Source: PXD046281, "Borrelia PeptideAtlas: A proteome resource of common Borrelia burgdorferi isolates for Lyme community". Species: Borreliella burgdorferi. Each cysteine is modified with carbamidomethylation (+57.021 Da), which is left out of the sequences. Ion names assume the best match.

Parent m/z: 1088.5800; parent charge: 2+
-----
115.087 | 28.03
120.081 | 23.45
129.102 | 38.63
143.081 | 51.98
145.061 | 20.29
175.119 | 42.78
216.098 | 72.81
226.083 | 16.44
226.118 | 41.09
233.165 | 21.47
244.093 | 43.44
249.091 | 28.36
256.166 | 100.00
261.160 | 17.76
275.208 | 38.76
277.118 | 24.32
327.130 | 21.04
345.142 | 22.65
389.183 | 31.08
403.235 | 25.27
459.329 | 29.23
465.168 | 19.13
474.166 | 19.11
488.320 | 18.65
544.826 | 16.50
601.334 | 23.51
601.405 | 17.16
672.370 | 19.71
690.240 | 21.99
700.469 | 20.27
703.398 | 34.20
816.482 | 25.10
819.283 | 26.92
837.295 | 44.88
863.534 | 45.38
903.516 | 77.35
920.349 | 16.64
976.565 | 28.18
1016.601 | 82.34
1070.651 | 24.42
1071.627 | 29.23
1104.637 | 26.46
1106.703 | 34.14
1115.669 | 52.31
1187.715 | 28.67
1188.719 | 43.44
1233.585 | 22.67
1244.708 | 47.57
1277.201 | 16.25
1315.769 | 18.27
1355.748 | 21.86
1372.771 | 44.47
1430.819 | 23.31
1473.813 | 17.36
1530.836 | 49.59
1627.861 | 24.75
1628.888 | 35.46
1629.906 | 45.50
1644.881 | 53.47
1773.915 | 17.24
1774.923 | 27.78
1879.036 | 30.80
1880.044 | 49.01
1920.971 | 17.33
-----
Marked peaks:
imm. F	120.081
y1-H2O	129.102
y2	275.208
y4	459.329
y6	703.398
y7	816.482
y8	903.516
y9	1016.601
y10	1115.669
y11	1244.708
y12-NH3	1355.748
y12	1372.771
y13	1473.813
y14	1530.836
y15-NH3	1627.861
y15-NH3 iso1	1628.888
y15-NH3 iso2	1629.906
y15	1644.881
y16	1773.915
y16 iso1	1774.923
Best candidate: [+42.0106]-VIFENGTQEVLSIEDAIKK selected as M+1 [0.90]
Modified residues: acetylation on the N-terminus
Theoretical neutral mass: 2174.1471 Da
Observed mass: 2175.145 Da (M+1 peak)